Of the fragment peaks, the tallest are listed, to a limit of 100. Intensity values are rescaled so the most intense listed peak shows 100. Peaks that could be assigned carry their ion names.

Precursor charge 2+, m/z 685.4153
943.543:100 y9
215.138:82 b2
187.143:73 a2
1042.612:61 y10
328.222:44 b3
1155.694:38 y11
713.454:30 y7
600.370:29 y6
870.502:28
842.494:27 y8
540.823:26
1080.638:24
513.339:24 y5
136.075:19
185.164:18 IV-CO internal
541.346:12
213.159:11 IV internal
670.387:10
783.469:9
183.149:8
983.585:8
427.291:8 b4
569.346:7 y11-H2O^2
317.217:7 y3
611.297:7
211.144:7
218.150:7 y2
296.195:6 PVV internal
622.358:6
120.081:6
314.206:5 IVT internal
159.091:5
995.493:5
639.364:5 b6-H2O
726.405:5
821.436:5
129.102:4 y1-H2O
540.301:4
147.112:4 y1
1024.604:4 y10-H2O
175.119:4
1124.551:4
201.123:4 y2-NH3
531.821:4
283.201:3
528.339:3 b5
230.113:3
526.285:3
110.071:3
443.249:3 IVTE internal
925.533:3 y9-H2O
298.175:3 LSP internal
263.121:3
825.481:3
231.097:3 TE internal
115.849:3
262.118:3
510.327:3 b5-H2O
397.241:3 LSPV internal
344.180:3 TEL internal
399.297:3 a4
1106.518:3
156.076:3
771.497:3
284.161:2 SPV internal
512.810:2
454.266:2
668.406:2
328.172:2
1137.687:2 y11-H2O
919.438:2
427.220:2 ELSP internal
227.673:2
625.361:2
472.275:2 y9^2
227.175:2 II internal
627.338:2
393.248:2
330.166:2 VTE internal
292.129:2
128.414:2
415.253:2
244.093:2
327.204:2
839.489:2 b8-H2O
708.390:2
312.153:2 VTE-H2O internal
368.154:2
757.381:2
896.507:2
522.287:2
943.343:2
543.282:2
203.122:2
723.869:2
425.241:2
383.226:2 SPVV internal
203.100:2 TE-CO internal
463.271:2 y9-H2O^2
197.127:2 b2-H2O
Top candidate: TIIVTELSPVVAK (prob. 99%)
PTMs: none; Chemical formula: C63H112N14O19; Precursor error: -4.9 ppm; Share of listed intensity explained: 70%; Bond coverage: 10 of 12; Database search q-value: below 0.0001; Taxon: Homo sapiens

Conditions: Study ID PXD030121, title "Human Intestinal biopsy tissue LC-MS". This one is from Homo sapiens. Conditions of this sample: material: colon biopsy tissue; clinical group: severe ulcerative colitis; treatment: none (no infliximab history). Proteolysis was carried out with trypsin. Recorded with HCD fragmentation (instrument: Orbitrap Exploris 480).